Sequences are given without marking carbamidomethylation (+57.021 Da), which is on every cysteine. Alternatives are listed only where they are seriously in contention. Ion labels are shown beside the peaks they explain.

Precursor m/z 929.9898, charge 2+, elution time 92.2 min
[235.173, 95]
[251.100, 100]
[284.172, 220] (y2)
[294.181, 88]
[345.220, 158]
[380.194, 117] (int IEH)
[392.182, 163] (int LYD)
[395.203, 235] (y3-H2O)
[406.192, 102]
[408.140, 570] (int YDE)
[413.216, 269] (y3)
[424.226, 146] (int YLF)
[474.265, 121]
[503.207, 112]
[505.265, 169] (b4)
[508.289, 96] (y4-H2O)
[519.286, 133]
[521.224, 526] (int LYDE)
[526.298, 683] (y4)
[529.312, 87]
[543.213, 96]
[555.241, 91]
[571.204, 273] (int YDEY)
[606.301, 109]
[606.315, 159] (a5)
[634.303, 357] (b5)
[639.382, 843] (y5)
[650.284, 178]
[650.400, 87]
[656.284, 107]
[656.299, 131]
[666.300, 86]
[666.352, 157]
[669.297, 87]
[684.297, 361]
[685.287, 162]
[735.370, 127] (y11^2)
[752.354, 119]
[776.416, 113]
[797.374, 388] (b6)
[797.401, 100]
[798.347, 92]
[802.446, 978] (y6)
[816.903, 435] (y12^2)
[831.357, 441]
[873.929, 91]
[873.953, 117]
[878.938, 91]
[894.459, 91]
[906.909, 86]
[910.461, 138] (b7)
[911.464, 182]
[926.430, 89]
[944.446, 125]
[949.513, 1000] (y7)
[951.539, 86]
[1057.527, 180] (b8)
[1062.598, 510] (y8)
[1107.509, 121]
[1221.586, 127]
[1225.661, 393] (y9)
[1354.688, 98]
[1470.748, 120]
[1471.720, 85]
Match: LLYDEYLFYLIEHK
Chance of being right: 99%
Modified residues: none
Explained intensity: 64%
Backbone bonds with an ion: 11 of 13
Neutral mass: 1857.965 Da
Order not shown by the fragments: H13-K14

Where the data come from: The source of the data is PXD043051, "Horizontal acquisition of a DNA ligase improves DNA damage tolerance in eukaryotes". The biological material was derived from Adineta vaga. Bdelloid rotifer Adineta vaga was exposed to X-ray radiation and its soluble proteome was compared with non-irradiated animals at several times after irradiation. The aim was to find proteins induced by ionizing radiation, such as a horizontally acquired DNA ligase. The sample: material: whole animal soluble protein extract. Proteolysis was carried out with trypsin. The instrument in this experiment was timsTOF Pro.